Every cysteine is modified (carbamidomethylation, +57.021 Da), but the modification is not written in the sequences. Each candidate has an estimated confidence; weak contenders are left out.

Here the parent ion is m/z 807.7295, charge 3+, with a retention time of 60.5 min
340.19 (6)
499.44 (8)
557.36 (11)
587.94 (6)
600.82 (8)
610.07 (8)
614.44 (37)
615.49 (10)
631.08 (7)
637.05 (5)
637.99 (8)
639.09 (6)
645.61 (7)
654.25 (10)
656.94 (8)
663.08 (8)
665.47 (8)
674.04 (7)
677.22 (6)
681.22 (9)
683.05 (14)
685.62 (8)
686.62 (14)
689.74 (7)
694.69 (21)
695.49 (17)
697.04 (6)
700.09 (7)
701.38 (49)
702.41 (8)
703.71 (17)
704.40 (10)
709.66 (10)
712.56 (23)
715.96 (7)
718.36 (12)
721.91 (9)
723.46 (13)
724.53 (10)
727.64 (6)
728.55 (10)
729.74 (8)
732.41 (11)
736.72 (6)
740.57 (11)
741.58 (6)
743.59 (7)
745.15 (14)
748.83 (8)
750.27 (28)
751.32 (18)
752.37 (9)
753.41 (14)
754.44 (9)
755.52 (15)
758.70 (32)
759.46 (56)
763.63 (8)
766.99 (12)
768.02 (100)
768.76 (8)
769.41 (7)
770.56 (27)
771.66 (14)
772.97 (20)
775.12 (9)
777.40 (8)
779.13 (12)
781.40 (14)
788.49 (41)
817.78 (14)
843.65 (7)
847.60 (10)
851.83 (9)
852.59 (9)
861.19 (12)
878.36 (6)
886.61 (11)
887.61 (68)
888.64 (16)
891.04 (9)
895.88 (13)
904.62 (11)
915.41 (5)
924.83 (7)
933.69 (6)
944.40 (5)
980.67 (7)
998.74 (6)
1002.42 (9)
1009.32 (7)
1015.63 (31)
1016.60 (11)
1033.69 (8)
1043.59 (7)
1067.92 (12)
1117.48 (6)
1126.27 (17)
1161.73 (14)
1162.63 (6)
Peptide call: VASFCD[Dehydrated]HMFNSKQVSSGGVLLR (confidence 0.45); else VAS[Dehydrated]FCDHMFNSKQVSSGGVLLR (confidence 0.20); else VASFCDHMFNS[Dehydrated]KQVSSGGVLLR (confidence 0.10); else other (confidence 0.25)
Measured neutral mass: 2420.167 Da
Assignments, assuming the first: {"y5": 557.36, "y6": 614.44, "y6 M+1": 615.49, "y7": 701.38, "y7 M+1": 702.41, "b13^2+": 768.02, "y8": 788.49, "b15^2+": 861.19, "y9": 887.61, "y9 M+1": 888.64, "b16^2+": 904.62, "y10": 1015.63, "y10 M+1": 1016.60, "y20^2+": 1126.27, "y21^2+": 1161.73}

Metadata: Species in the dataset: Mus musculus and Rattus norvegicus. The sample: material: brain membrane fraction; treatment: control IgG affinity purification; method: Orbitrap Elite, CID top10. The peptides come from proteins digested with trypsin. Fragmentation mode: CID. Expect fragment mass errors of up to 0.5 m/z.